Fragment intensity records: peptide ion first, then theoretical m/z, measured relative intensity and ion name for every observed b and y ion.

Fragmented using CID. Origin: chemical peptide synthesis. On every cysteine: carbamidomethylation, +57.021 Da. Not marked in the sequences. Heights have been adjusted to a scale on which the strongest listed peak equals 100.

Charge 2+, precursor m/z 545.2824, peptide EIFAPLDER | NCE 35
175.1190 / 1 y1
243.1339 / 6 b2
304.1616 / 3 y2
315.1663 / 4 y5^2
350.6848 / 2 y6^2
390.2024 / 3 b3
419.1885 / 4 y3
424.2191 / 6 y7^2
461.2395 / 8 b4
480.7611 / 1 y8^2
532.2725 / 1 y4
558.2922 / 1 b5
629.3253 / 100 y5
671.3763 / 1 b6
700.3624 / 12 y6
786.4033 / 1 b7
847.4308 / 20 y7
915.4458 / 1 b8
960.5149 / 1 y8

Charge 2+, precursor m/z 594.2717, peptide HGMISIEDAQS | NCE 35
195.0876 / 1 b2
234.1084 / 4 y2
305.1456 / 1 y3
320.1678 / 1 b6^2
326.1281 / 1 b3
384.6891 / 4 b7^2
420.1725 / 4 y4
439.2122 / 12 b4
442.2025 / 13 b8^2
477.7211 / 100 b9^2
526.2442 / 3 b5
541.7504 / 52 b10^2
549.2151 / 7 y5
639.3283 / 20 b6
662.2991 / 2 y6
749.3312 / 4 y7
768.3709 / 23 b7
862.4153 / 1 y8
883.3978 / 23 b8
954.4349 / 18 b9
993.4557 / 1 y9
1050.4772 / 1 y10
1082.4935 / 1 b10

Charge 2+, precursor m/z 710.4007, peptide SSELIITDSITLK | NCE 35
260.1969 / 2 y2
304.1139 / 5 b3
361.2445 / 10 y3
389.2213 / 2 y7^2
417.1980 / 19 b4
445.7633 / 1 y8^2
474.3286 / 7 y4
502.3053 / 8 y9^2
530.2820 / 38 b5
558.8474 / 1 y10^2
561.3607 / 8 y5
623.3687 / 3 y11^2
643.3661 / 24 b6
666.8847 / 1 y12^2
676.3876 / 28 y6
744.4138 / 11 b7
777.4352 / 52 y7
859.4407 / 5 b8
890.5193 / 100 y8
946.4728 / 5 b9
1003.6034 / 30 y9
1059.5569 / 4 b10
1116.6875 / 7 y10
1160.6045 / 4 b11
1245.7301 / 1 y11
1273.6886 / 3 b12
1332.7621 / 1 y12

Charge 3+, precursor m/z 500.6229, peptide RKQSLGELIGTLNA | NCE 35
143.1053 / 1 b2^2
204.0979 / 9 y2
207.1346 / 1 b3^2
285.2033 / 1 b2
307.1927 / 1 b5^2
317.1819 / 3 y3
400.2247 / 3 b7^2
413.2619 / 4 b3
418.2296 / 3 y4
456.7667 / 39 b8^2
475.2511 / 8 y5
513.3087 / 19 b9^2
541.8195 / 8 b10^2
588.3351 / 3 y6
592.3433 / 45 b11^2
613.3780 / 2 b5
648.8853 / 100 b12^2
670.3995 / 3 b6
672.3801 / 1 y13^2
701.4192 / 3 y7
705.9068 / 85 b13^2
799.4421 / 2 b7
830.4618 / 1 y8
887.4833 / 2 y9
912.5261 / 1 b8
1000.5673 / 1 y10
1082.6317 / 1 b10

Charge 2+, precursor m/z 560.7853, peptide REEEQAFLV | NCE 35
231.1703 / 7 y2
286.1510 / 1 b2
372.1696 / 1 b6^2
378.2387 / 2 y3
415.1936 / 1 b3
445.7038 / 18 b7^2
449.2758 / 1 y4
502.2458 / 100 b8^2
544.2361 / 1 b4
577.3344 / 1 y5
672.2947 / 1 b5
706.3770 / 1 y6
743.3318 / 5 b6
835.4196 / 1 y7
890.4003 / 22 b7
964.4622 / 1 y8
1003.4843 / 4 b8

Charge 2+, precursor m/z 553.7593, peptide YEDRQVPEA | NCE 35
219.0975 / 1 y2
293.1132 / 2 b2
316.1503 / 70 y3
396.1878 / 1 b6^2
408.1401 / 1 b3
415.2187 / 2 y4
444.7141 / 9 b7^2
472.2276 / 1 y8^2
509.2354 / 33 b8^2
543.2773 / 1 y5
564.2413 / 1 b4
692.2998 / 2 b5
699.3784 / 1 y6
791.3682 / 100 b6
814.4053 / 3 y7
888.4210 / 1 b7
943.4479 / 1 y8
1017.4636 / 1 b8

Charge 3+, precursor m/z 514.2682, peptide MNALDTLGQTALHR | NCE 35
175.1190 / 2 y1
213.1346 / 1 y3^2
246.0907 / 14 b2
248.6532 / 1 y4^2
299.1770 / 3 y5^2
312.1779 / 2 y2
317.1278 / 10 b3
363.2063 / 1 y6^2
391.7170 / 4 y7^2
425.2619 / 3 y3
430.2119 / 3 b4
448.2591 / 4 y8^2
496.2990 / 6 y4
498.7829 / 17 y9^2
545.2388 / 1 b5
556.2964 / 44 y10^2
597.3467 / 3 y5
612.8384 / 46 y11^2
646.2865 / 1 b6
648.3569 / 80 y12^2
683.8428 / 1 b13^2
705.3784 / 100 y13^2
725.4053 / 1 y6
759.3705 / 1 b7
782.4268 / 2 y7
816.3920 / 2 b8
895.5108 / 1 y8
944.4506 / 1 b9
996.5585 / 1 y9
1045.4983 / 1 b10
1111.5854 / 1 y10
1116.5354 / 1 b11
1229.6195 / 1 b12

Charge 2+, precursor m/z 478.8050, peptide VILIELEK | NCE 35
147.1128 / 1 y1
213.1598 / 27 b2
276.1554 / 1 y2
316.1867 / 1 y5^2
326.2438 / 6 b3
372.7287 / 3 y6^2
389.2395 / 1 y3
429.2708 / 1 y7^2
439.3279 / 2 b4
518.2820 / 5 y4
568.3705 / 1 b5
631.3661 / 17 y5
681.4545 / 1 b6
744.4502 / 100 y6
810.4971 / 1 b7
857.5342 / 2 y7

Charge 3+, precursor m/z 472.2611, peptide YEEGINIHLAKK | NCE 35
147.1128 / 1 y1
230.1681 / 1 y4^2
275.2078 / 1 y2
293.1132 / 39 b2
298.6976 / 1 y5^2
346.2449 / 1 y3
355.2396 / 1 y6^2
412.2610 / 4 y7^2
422.1558 / 5 b3
459.3289 / 2 y4
468.8031 / 1 y8^2
478.7273 / 1 b8^2
479.1772 / 1 b4
497.3138 / 28 y9^2
535.2693 / 1 b9^2
561.8351 / 100 y10^2
592.2613 / 1 b5
596.3879 / 2 y5
626.3564 / 28 y11^2
634.8353 / 4 b11^2
706.3043 / 1 b6
709.4719 / 1 y6
819.3883 / 1 b7
823.5148 / 1 y7
936.5989 / 1 y8
956.4472 / 1 b8
993.6204 / 1 y9
1069.5312 / 1 b9
1122.6630 / 1 y10
1140.5684 / 1 b10

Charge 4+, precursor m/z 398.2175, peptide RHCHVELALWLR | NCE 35
144.6051 / 1 y2^2
152.0708 / 1 b3^3
175.1190 / 1 y1
197.7571 / 1 b4^3
237.6448 / 14 y3^2
273.7941 / 1 b6^3
288.2030 / 18 y2
294.1673 / 13 b2
294.1868 / 13 y4^2
296.1321 / 1 b4^2
311.4888 / 2 b7^3
329.7054 / 1 y5^2
335.1679 / 7 b8^3
345.6663 / 1 b5^2
372.8625 / 5 b9^3
379.5573 / 1 y9^3
386.2474 / 2 y6^2
410.1876 / 2 b6^2
432.9009 / 1 y10^3
434.8890 / 19 b10^3
454.1979 / 1 b3
466.7296 / 17 b7^2
472.5837 / 1 b11^3
474.2823 / 39 y3
478.5872 / 1 y11^3
500.3029 / 1 y8^2
502.2482 / 100 b8^2
558.7902 / 21 b9^2
587.3664 / 8 y4
591.2568 / 1 b4
651.8298 / 1 b10^2
658.4035 / 1 y5
690.3253 / 1 b5
708.3719 / 1 b11^2
717.3771 / 1 y11^2
771.4875 / 1 y6
1003.4891 / 1 b8

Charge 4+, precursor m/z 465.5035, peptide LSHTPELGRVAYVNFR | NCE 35
175.1190 / 2 y1
201.1234 / 2 b2
218.6188 / 2 y3^2
220.1186 / 1 b4^2
268.1530 / 4 y4^2
268.6450 / 4 b5^2
322.1874 / 11 y2
331.1822 / 1 b9^3
333.1663 / 12 b6^2
338.1823 / 3 b3
342.1944 / 1 y8^3
349.6847 / 1 y5^2
364.2050 / 1 b10^3
387.8840 / 14 b11^3
389.7083 / 7 b7^2
398.8962 / 5 y10^3
418.2191 / 1 b8^2
436.2303 / 46 y3
439.2299 / 5 b4
442.2385 / 12 b12^3
474.2614 / 10 y12^3
475.2613 / 2 b13^3
496.2696 / 2 b9^2
507.9439 / 4 y13^3
512.7880 / 1 y8^2
513.2756 / 2 b14^3
535.2987 / 10 y4
536.2827 / 4 b5
541.2987 / 26 y9^2
553.6302 / 7 y14^3
562.2984 / 1 b15^3
581.3224 / 34 b11^2
582.6409 / 67 y15^3
597.8408 / 44 y10^2
662.8541 / 100 b12^2
665.3253 / 8 b6
698.3621 / 2 y5
710.8884 / 5 y12^2
712.3882 / 5 b13^2
761.4122 / 4 y13^2
769.3992 / 1 y6
769.4097 / 1 b14^2
778.4094 / 1 b7
868.4676 / 1 y7
873.4577 / 1 y15^2
1161.6375 / 1 b11

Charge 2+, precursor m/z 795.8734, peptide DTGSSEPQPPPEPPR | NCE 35
272.1717 / 1 y2
274.1034 / 1 b3
361.1354 / 2 b4
369.2245 / 37 y3
395.2163 / 2 y7^2
448.1674 / 1 b5
459.2456 / 1 y8^2
498.2671 / 1 y4
507.7720 / 5 y9^2
572.2933 / 2 y10^2
577.2100 / 33 b6
595.3198 / 6 y5
615.8093 / 1 y11^2
659.3253 / 2 y12^2
674.2628 / 1 b7
687.8361 / 9 y13^2
692.3726 / 14 y6
738.3599 / 2 y14^2
789.4254 / 100 y7
802.3214 / 4 b8
899.3741 / 8 b9
917.4839 / 2 y8
996.4269 / 2 b10
1014.5367 / 79 y9
1093.4796 / 1 b11
1143.5793 / 4 y10
1222.5222 / 38 b12
1230.6113 / 3 y11
1317.6433 / 1 y12
1319.5750 / 1 b13
1374.6648 / 1 y13
1416.6278 / 1 b14

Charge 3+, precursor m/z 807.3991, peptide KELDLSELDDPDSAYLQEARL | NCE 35
258.1448 / 1 b2
288.2030 / 12 y2
300.1736 / 3 b5^2
308.6743 / 2 y5^2
359.2401 / 13 y3
365.2163 / 3 y6^2
371.2289 / 9 b3
408.2109 / 1 b7^2
446.7480 / 7 y7^2
464.7529 / 4 b8^2
482.2665 / 4 y8^2
486.2558 / 10 b4
488.2827 / 36 y4
522.2664 / 6 b9^2
579.7798 / 8 b10^2
583.2960 / 1 y10^2
599.3399 / 24 b5
616.3413 / 64 y5
628.3063 / 4 b11^2
631.8224 / 40 y11^2
685.8197 / 18 b12^2
686.3719 / 15 b6
689.3359 / 11 y12^2
729.3358 / 73 b13^2
729.4254 / 73 y6
746.8494 / 22 y13^2
764.8543 / 100 b14^2
803.3914 / 1 y14^2
815.4146 / 14 b7
846.3860 / 59 b15^2
867.9127 / 10 y15^2
892.4887 / 51 y7
902.9280 / 42 b16^2
911.4287 / 11 y16^2
928.4986 / 10 b8
963.5258 / 10 y8
966.9573 / 58 b17^2
967.9707 / 21 y17^2
1025.4843 / 6 y18^2
1031.4786 / 42 b18^2
1043.5255 / 12 b9
1050.5579 / 10 y9
1066.9972 / 41 b19^2
1082.0262 / 4 y19^2
1145.0477 / 53 b20^2
1158.5525 / 36 b10
1165.5848 / 3 y10
1255.6052 / 2 b11
1262.6376 / 5 y11
1370.6322 / 4 b12
1377.6644 / 2 y12
1457.6642 / 3 b13
1492.6914 / 1 y13
1528.7013 / 7 b14
1691.7646 / 2 b15
1804.8488 / 1 b16

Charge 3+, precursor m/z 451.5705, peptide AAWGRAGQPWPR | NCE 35
143.0815 / 6 b2
175.1190 / 1 y1
272.1717 / 3 y2
278.1555 / 20 y4^2
307.1639 / 1 b6^2
329.1608 / 9 b3
335.6746 / 1 b7^2
342.1848 / 1 y5^2
386.1823 / 2 b4
399.7039 / 19 b8^2
406.2141 / 2 y7^2
458.2510 / 1 y3
484.2647 / 2 y8^2
512.7754 / 31 y9^2
541.2700 / 2 b10^2
542.2834 / 1 b5
555.3038 / 33 y4
589.7963 / 1 b11^2
605.8151 / 100 y10^2
613.3205 / 2 b6
641.3336 / 6 y11^2
670.3420 / 1 b7
683.3624 / 3 y5
740.3839 / 1 y6
798.4006 / 7 b8
811.4210 / 1 y7